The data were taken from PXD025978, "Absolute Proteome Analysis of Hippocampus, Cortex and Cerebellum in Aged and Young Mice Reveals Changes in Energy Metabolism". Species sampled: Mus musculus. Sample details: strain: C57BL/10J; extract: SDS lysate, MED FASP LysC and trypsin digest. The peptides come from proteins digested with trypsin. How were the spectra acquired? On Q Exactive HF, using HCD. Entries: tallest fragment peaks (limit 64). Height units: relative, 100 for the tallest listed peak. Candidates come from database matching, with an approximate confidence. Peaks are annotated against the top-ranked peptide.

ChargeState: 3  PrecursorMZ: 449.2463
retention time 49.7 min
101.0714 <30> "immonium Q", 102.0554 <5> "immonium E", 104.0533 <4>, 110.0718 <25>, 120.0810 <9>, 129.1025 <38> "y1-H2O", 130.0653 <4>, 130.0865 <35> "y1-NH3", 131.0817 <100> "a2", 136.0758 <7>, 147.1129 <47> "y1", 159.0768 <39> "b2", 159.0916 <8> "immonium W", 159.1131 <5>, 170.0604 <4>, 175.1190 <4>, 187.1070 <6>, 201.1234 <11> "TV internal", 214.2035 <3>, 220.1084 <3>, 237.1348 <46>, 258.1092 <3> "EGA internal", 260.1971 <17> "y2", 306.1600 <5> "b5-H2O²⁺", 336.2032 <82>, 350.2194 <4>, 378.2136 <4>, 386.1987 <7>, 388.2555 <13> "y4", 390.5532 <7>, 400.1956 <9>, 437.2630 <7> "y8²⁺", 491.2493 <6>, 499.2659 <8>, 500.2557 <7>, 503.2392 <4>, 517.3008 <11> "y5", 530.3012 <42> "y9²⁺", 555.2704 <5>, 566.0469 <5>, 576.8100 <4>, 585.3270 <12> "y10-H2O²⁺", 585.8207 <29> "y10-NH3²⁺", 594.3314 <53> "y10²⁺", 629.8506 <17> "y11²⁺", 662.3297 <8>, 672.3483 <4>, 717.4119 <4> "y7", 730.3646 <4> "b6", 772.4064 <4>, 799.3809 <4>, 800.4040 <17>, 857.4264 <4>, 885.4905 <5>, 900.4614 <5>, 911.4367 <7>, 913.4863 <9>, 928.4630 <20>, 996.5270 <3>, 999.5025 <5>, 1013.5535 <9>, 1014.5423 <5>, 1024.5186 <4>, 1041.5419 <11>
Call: SAQWRTVEGALK (99%)
Theoretical neutral mass: 1344.7150 Da
Mass error: +1.5 ppm
Explained intensity: 57%
Bonds covered: 10 of 11
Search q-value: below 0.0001
Protein: MICOS complex subunit Mic60 (Immt, Q8CAQ8)
Organism: Mus musculus
Observed mass: 1344.717 Da
Residues whose order the peaks leave open: G9-A10